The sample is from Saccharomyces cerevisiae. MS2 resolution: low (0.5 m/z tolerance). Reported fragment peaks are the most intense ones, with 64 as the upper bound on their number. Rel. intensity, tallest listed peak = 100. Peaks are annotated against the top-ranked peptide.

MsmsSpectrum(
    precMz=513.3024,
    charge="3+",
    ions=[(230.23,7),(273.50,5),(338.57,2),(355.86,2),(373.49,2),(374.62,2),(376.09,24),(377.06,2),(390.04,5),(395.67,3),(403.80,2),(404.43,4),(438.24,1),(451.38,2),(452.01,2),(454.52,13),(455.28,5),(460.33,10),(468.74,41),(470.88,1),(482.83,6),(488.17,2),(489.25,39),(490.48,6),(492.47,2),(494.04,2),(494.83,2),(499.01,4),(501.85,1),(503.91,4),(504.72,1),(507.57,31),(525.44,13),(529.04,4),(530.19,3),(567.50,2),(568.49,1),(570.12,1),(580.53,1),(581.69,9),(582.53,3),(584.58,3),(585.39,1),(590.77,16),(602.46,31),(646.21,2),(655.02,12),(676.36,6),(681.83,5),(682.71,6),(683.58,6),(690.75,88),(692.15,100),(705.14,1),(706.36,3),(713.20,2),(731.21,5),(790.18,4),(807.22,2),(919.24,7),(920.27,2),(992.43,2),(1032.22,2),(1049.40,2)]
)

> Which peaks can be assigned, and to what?
273.50 (b2 2+); 376.09 (y1); 377.06 (y1 iso1); 390.04 (b1); 468.74 (b5 2+); 489.25 (y2); 507.57 (prec-H2O 3+); 525.44 (b6 2+); 581.69 (b7 2+); 602.46 (y3); 731.21 (y4); 992.43 (y6); 1049.40 (b6)

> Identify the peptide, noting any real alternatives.
[+229.1629]-C[+57.0215]RFNELLK[+229.1629]
Probability: 0.99

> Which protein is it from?
Prolyl 3,4-dihydroxylase TPA1 (TPA1, P40032), residues 517 to 524.